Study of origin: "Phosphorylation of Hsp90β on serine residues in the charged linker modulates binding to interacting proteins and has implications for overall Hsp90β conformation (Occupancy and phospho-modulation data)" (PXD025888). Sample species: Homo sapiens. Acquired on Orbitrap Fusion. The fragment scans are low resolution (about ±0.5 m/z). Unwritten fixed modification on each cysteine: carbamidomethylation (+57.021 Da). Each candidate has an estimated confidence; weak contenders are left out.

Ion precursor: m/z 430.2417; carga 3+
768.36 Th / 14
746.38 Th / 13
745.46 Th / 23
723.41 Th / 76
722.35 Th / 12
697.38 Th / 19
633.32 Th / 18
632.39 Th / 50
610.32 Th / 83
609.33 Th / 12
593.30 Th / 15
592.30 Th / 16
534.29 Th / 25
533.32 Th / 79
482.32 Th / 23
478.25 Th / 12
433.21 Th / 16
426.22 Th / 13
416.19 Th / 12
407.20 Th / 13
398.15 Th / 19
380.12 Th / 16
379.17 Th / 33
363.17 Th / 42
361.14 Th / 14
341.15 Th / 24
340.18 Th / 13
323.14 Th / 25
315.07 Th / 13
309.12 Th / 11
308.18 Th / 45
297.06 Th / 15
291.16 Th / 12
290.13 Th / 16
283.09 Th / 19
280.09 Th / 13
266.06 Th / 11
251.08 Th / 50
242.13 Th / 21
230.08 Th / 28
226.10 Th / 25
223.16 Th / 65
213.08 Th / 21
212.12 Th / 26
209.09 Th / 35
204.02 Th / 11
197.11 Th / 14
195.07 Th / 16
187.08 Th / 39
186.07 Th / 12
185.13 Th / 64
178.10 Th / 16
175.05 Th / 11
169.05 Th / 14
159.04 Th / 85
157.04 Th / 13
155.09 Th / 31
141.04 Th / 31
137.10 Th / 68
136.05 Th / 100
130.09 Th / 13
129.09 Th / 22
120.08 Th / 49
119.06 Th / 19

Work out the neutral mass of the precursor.
1287.703 Da, calculated as (m/z − 1.00728) × 3.

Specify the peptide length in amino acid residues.
Number of residues: 12.

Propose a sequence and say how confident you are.
- DAQTQLVGLHAK[+8.0142]	confident

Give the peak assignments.
155.09 y1, 226.10 y2, 363.17 y3, 533.32 y5, 632.39 y6, 745.46 y7, 187.08 b2, 315.07 b3, 416.19 b4, 379.17 b7 2+, 407.20 b8 2+, 169.05 b2-H2O, 297.06 b3-H2O, 159.04 a2, 398.15 b4-H2O or b8-H2O 2+, 534.29 y5 iso1, 633.32 y6 iso1, 746.38 y7 iso1

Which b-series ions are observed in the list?
b2, b3, b4, b7 and b8.

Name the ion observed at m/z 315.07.
The ion at m/z 315.07 is b3, corresponding to the first 3 residues (DAQ), charge 1+.

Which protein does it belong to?
Sperm-associated antigen 5 (SPAG5, Q96R06), residues 615 to 626.